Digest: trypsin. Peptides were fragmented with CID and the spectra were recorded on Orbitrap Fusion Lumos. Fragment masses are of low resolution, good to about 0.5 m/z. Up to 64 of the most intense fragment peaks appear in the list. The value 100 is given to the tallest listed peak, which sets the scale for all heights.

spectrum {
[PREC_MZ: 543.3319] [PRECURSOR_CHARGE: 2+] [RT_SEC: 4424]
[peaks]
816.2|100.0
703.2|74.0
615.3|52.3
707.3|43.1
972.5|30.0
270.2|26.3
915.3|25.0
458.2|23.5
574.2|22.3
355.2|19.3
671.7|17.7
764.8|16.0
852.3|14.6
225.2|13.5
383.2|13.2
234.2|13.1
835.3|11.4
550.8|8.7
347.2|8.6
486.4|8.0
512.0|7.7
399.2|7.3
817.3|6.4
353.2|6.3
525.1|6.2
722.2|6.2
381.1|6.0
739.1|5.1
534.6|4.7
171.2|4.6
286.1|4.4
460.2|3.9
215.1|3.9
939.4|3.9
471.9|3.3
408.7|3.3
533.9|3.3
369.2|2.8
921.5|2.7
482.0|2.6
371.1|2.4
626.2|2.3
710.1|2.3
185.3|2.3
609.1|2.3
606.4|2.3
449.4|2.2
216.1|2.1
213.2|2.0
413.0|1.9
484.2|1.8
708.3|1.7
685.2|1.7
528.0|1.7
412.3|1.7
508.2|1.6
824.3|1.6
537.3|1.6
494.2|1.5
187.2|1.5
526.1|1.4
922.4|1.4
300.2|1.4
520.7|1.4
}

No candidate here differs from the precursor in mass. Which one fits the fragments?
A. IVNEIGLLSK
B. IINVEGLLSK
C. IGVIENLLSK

Chosen: C (IGVIENLLSK). Per candidate, the matched b and y ions number 10 for A, 9 for B and 19 for C.

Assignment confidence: 99%
Peak labels:
234.2  y2
270.2  b3
347.2  y3
355.2  a4
383.2  b4
408.7  y7^2+
458.2  y8^2+
460.2  y4
512.0  b5
574.2  y5
609.1  b6-17
626.2  b6
703.2  y6
722.2  b7-17
739.1  b7
816.2  y7
817.3  y7 iso1
835.3  b8-17
852.3  b8
915.3  y8
921.5  b9-18
939.4  b9
972.5  y9